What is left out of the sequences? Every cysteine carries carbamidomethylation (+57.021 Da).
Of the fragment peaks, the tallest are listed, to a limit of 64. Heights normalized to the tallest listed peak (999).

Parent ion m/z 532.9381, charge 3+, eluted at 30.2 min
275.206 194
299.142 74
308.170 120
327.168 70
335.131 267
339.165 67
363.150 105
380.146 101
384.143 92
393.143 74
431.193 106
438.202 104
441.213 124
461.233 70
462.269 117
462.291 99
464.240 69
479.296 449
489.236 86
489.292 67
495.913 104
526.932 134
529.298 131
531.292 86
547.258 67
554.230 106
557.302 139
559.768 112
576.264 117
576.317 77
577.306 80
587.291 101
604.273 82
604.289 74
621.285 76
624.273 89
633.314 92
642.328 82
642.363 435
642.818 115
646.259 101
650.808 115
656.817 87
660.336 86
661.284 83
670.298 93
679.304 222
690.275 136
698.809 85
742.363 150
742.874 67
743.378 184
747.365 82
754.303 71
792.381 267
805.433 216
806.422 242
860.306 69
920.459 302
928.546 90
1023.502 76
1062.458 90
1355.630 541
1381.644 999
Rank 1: LKGYNTDYYGFKK
Conf.: 0.99
Other candidates: -
Modifications: none
Cleavages seen: 9 of 12
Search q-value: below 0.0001
Source protein: Shikimate dehydrogenase (SAMN05444388_105337, A0A1M5PDT7)
Protein's organism: Flavobacterium johnsoniae
Order not fixed by the main ion series: G3-Y4, G10-F11
Fragment assignments: y11 at 1355.63; y4 at 479.30; y5 at 642.36; y7 at 920.46; b7 at 792.38; y6 at 805.43; y2 at 275.21; y12(2+) at 742.36; precursor-H2O(3+) at 526.93; b4 at 462.27; b9(2+) at 559.77; int TDY at 380.15; b6-NH3 at 660.34; b5 at 576.32

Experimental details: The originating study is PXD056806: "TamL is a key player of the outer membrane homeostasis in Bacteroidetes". Organism(s): Flavobacterium johnsoniae. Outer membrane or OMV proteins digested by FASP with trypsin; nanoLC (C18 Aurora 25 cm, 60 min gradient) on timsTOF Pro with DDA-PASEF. Conditions of this sample: medium: CYE medium. The digestion used trypsin. Run on timsTOF Pro.